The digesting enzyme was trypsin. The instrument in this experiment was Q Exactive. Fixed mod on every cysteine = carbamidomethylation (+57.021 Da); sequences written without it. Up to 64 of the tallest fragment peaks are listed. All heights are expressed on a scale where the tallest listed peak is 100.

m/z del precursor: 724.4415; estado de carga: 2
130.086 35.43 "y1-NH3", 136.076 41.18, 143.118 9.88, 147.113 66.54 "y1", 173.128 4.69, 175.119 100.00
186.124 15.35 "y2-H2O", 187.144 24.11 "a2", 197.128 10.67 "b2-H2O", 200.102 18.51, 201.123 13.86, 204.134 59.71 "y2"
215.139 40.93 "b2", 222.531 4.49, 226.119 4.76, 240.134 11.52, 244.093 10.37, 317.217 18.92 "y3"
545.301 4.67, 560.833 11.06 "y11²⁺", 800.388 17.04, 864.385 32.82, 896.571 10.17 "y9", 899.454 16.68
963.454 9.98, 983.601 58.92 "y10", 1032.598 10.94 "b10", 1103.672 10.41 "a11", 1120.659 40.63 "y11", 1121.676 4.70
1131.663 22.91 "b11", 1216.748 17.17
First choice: ITIHSARPGVVIGK, 99%
Chemical formula: C65H114N20O17
Precursor mass error: +0.9 ppm
Share of listed intensity explained: 58%
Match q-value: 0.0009
Order taken from the database: I1-T2, A6-V10